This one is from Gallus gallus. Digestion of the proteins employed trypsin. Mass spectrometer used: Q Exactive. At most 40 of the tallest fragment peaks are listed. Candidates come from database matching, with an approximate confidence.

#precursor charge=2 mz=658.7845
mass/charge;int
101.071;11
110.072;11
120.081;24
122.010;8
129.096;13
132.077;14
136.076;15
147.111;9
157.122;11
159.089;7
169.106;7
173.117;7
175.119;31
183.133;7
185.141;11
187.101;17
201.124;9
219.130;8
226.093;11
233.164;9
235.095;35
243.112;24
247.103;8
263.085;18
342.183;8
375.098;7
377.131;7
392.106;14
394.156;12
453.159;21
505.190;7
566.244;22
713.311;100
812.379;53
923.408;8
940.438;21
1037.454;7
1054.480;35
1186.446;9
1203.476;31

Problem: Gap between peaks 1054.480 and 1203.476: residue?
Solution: The spacing of 148.996 matches cysteine (C) with methylthio (MMTS) blocking, whose residue mass is 148.997.

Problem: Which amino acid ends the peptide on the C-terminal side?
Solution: Arginine, written R.

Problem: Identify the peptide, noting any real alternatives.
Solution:
#1 IC[Methylthio]NQVFIC[Methylthio]ER, 99%

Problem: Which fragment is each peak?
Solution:
* 101.071 = Q immonium
* 120.081 = F immonium
* 175.119 = y1
* 235.095 = a2
* 263.085 = b2
* 377.131 = b3
* 392.106 = int C[Methylthio]NQ
* 453.159 = y3
* 505.190 = b4
* 566.244 = y4
* 713.311 = y5
* 812.379 = y6
* 923.408 = y7-NH3
* 940.438 = y7
* 1037.454 = y8-NH3
* 1054.480 = y8
* 1186.446 = y9-NH3
* 1203.476 = y9

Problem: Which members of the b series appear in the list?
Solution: b2, b3 and b4.